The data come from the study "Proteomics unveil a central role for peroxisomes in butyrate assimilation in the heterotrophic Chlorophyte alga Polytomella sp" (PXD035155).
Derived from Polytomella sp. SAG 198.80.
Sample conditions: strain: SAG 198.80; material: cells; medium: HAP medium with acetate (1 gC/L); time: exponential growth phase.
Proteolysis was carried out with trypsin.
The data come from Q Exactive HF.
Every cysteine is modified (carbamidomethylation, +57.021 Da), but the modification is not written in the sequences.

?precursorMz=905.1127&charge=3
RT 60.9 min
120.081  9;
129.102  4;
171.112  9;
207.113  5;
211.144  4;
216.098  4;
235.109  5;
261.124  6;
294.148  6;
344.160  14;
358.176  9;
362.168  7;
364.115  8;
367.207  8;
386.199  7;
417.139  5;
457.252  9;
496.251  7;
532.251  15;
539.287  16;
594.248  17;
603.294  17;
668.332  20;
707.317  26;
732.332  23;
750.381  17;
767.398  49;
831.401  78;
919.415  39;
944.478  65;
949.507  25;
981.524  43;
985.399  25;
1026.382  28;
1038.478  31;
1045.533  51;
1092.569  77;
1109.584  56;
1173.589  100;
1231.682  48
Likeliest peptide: VAVNTAM[+15.9949]TDPYTFLQTIVEATHM[+15.9949]K 90%
Modified residues: oxidation on M7 and oxidation on M23
Calculated monoisotopic mass: 2712.3139 Da
Precursor error: +0.9 ppm
Intensity explained: 63%
Bond coverage: 10 of 23
Observed mass: 2712.316 Da
Labelled peaks: 120.081 (imm. F), 129.102 (y1-H2O), 171.112 (b2), 216.098 (int. NT), 261.124 (int. PY), 294.148 (y2), 344.160 (int. PYT-H2O), 362.168 (int. PYT), 364.115 (int. M[+15.9949]TD), 367.207 (y3-CH4SO), 386.199 (int. AVNT), 532.251 (y4), 539.287 (b6-NH3), 603.294 (y5), 668.332 (y6-CH4SO), 732.332 (y6), 750.381 (int. PYTFLQ), 767.398 (y7-CH4SO), 831.401 (y7), 919.415 (b9), 944.478 (y8), 1045.533 (y9), 1109.584 (y10-CH4SO), 1173.589 (y10)